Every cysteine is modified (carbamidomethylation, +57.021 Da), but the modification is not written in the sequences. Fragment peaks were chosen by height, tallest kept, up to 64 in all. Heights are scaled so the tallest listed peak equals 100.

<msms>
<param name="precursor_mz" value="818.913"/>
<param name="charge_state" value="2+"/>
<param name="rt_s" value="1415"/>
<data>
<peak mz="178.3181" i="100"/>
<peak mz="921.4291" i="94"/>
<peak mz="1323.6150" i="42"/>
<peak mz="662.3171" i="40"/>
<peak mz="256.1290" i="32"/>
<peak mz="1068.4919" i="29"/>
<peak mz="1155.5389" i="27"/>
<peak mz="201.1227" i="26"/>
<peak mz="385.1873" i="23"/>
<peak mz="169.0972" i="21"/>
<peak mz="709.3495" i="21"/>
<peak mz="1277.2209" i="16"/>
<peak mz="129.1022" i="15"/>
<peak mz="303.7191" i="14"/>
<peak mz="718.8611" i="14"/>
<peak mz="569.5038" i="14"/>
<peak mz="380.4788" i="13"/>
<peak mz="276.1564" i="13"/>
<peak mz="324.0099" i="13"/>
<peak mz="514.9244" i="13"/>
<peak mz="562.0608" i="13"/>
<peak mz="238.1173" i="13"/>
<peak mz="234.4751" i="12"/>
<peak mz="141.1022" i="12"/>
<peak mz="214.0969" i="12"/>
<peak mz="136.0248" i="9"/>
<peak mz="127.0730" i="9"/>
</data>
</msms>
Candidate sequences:
1. LSLPASFPDSQFAEK (99%)
Chemical formula: C75H113N17O24
Calculated mass: 1635.8144 Da
Bonds covered: 7 of 14
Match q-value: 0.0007
Order not fixed by the main ion series: L1-S2, P4-A5, P8-D9, S10-A13, E14-K15
What each peak is:
921.4291  y8
1323.6150  y12
662.3171  y12++
256.1290  int(PAS)
1068.4919  y9
1155.5389  y10
201.1227  b2
169.0972  int(PA)
709.3495  y6
129.1022  y1-H2O
718.8611  y13++
276.1564  y2
238.1173  int(PAS-H2O)
141.1022  int(PA-CO)

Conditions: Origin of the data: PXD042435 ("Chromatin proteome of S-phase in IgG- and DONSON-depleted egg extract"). The material is from Xenopus laevis. Recorded for this sample: material: egg extract replicating chromatin; fraction: band 09. For digestion, trypsin was used. The mass spectrometer was Orbitrap Fusion Lumos.